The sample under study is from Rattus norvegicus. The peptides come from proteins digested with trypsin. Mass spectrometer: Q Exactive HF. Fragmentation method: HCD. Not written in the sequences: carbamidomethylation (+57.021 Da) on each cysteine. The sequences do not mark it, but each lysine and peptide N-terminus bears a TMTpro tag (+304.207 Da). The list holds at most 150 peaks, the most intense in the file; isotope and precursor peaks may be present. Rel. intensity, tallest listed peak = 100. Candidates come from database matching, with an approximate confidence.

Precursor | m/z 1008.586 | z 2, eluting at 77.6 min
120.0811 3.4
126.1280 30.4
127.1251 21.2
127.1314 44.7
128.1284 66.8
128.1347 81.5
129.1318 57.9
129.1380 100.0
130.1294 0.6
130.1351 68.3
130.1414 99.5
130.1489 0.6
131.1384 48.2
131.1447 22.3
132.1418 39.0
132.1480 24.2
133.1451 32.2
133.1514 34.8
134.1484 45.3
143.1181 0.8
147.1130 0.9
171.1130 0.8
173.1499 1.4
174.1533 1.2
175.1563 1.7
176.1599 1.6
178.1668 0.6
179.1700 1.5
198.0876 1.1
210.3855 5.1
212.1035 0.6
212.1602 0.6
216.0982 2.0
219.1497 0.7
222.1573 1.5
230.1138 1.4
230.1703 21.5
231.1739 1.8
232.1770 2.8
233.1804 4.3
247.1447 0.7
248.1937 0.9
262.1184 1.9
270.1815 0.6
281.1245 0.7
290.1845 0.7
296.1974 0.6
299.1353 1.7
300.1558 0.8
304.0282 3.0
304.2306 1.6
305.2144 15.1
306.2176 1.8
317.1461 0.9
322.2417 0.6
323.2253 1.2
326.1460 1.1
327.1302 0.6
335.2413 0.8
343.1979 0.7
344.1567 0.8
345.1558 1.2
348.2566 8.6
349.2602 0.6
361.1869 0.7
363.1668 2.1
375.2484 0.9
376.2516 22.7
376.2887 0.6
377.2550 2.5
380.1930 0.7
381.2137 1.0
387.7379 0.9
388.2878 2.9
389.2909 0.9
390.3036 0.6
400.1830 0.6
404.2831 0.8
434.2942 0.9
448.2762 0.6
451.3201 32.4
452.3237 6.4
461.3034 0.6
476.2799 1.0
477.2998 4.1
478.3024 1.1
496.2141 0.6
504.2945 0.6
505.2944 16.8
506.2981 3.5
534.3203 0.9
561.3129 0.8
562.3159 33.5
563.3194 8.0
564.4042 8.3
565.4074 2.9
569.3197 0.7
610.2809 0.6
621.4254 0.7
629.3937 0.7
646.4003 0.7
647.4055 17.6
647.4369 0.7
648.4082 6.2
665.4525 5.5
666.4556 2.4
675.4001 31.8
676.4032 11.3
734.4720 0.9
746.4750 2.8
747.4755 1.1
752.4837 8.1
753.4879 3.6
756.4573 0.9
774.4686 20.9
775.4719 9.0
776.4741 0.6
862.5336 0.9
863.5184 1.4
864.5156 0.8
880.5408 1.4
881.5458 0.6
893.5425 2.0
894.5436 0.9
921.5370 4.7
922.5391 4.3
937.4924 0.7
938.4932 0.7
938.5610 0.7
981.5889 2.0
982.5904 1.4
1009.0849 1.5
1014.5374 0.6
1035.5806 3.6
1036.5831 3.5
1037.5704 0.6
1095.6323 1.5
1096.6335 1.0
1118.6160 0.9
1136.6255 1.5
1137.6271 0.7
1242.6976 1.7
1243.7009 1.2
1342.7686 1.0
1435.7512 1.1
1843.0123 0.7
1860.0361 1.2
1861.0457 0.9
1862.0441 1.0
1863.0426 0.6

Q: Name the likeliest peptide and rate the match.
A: AEGIVFNTQSTIK (0.99)

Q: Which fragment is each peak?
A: 120.0811 (imm. F) | 126.1280 (reporter) | 127.1251 (reporter) | 127.1314 (reporter) | 128.1284 (reporter) | 128.1347 (reporter) | 129.1318 (reporter) | 129.1380 (reporter) | 130.1294 (reporter) | 130.1351 (reporter) | 130.1414 (reporter) | 130.1489 (reporter) | 131.1384 (reporter) | 131.1447 (reporter) | 132.1418 (reporter) | 132.1480 (reporter) | 133.1451 (reporter) | 133.1514 (reporter) | 134.1484 (reporter) | 143.1181 (internal GI-CO) | 171.1130 (internal GI) | 198.0876 (internal NT-H2O) | 212.1035 (internal TQ-H2O) | 216.0982 (internal NT) | 219.1497 (internal VF-CO) | 230.1138 (internal TQ) | 247.1447 (internal VF) | 262.1184 (internal FN) | 270.1815 (internal GIV) | 299.1353 (internal TQS-H2O) | 300.1558 (internal EGI) | 305.2144 (whole tag) | 306.2176 (whole tag iso1) | 317.1461 (internal TQS) | 326.1460 (internal NTQ-H2O) | 344.1567 (internal NTQ) | 345.1558 (internal FNT-H2O) | 348.2566 (a1) | 349.2602 (a1 iso1) | 361.1869 (internal VFN) | 363.1668 (internal FNT) | 376.2516 (b1) | 377.2550 (b1 iso1) | 434.2942 (y1-NH3) | 451.3201 (y1) | 452.3237 (y1 iso1) | 477.2998 (a2) | 478.3024 (a2 iso1) | 505.2944 (b2) | 506.2981 (b2 iso1) | 534.3203 (a3) | 562.3159 (b3) | 563.3194 (b3 iso1) | 564.4042 (y2) | 565.4074 (y2 iso1) | 647.4055 (a4) | 647.4369 (y3-H2O) | 648.4082 (a4 iso1) | 665.4525 (y3) | 666.4556 (y3 iso1) | 675.4001 (b4) | 676.4032 (b4 iso1) | 734.4720 (y4-H2O) | 746.4750 (a5) | 747.4755 (a5 iso1) | 752.4837 (y4) | 753.4879 (y4 iso1) | 756.4573 (b5-H2O) | 774.4686 (b5) | 775.4719 (b5 iso1) | 776.4741 (b5 iso2) | 862.5336 (y5-H2O) | 863.5184 (y5-NH3) | 864.5156 (y5-NH3 iso1) | 880.5408 (y5) | 881.5458 (y5 iso1) | 893.5425 (a6) | 894.5436 (a6 iso1) | 921.5370 (b6) | 922.5391 (b6 iso1) | 981.5889 (y6) | 982.5904 (y6 iso1) | 1035.5806 (b7) | 1036.5831 (b7 iso1) | 1095.6323 (y7) | 1096.6335 (y7 iso1) | 1118.6160 (b8-H2O) | 1136.6255 (b8) | 1137.6271 (b8 iso1) | 1242.6976 (y8) | 1243.7009 (y8 iso1) | 1435.7512 (b11-NH3)

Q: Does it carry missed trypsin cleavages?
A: It has none.

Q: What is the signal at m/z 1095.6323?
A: The ion at m/z 1095.6323 is y7, corresponding to the last 7 residues (NTQSTIK), charge 1+.